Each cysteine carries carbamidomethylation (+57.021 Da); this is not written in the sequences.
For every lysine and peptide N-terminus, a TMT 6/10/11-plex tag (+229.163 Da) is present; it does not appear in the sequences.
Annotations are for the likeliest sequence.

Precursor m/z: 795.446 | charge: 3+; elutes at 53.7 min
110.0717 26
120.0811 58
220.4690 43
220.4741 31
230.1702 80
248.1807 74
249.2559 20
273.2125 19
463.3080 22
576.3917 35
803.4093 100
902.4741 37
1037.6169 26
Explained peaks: y2 +SK 463.3080, y3 +L 576.3917, y7 1037.6169, b7 803.4093, b8 +V 902.4741, a1 273.2125, immonium F 120.0811, intact tag 230.1702
Proposed peptides:
1. AGATSEGVLANFFNSLLSK - good
Elemental formula: C102[13C]8H176N24[15N]2O32; Theoretical neutral mass: 2383.3153 Da; Intensity explained: 66%; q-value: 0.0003; Species: Homo sapiens; Order taken from the database: A1-G7, L9-F12, F13-L16, S18-K19

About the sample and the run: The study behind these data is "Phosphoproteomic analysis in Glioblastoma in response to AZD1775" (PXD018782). Taxon: Homo sapiens. The digest was prepared with trypsin. Fragmentation by HCD.